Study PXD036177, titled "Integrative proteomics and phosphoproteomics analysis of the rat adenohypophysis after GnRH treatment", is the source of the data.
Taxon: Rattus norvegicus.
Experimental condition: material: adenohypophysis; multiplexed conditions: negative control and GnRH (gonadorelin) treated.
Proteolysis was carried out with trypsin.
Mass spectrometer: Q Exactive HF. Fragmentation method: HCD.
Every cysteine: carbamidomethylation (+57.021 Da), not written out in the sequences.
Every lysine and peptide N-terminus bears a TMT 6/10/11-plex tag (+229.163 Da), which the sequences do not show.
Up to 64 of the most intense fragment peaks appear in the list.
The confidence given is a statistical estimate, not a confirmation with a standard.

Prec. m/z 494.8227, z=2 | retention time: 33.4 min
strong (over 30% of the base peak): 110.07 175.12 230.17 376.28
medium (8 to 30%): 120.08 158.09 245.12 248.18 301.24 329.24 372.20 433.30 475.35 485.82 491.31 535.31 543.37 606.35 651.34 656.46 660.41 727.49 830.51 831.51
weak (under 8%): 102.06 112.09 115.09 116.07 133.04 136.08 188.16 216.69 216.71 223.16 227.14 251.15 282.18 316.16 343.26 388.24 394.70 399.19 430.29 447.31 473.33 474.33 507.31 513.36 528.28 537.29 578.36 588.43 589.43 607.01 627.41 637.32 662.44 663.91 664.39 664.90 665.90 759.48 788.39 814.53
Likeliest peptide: VTLLASR
P(correct): 0.99
Alternatives: none in contention
PTMs: only the fixed ones | Calculated monoisotopic mass: 987.6280 Da | Error: +2.9 ppm | Bond coverage: 6 of 6 | Protein: Bardet-Biedl syndrome 9 (Bbs9, A0A1B0GWY0) | Organism: Rattus norvegicus | Observed mass: 987.631 Da
Fragment ions: 230.17 whole tag; 175.12 y1; 656.46 b4; 660.41 y6; 727.49 b5; 543.37 b3; 158.09 y1-NH3; 329.24 b1; 485.82 precursor-H2O^2+; 301.24 a1; 245.12 y2-NH3; 112.09 imm(R-NH3); 430.29 b2; 814.53 b6; 316.16 y3-NH3
Likely co-fragmented peptide: GTFAHLSELHCDK, charge 4, m/z 494.01; its peaks: 376.28 y1; 388.24 b2; 491.31 y2; 535.31 b3; 606.35 b4; 651.34 y3; 788.39 y4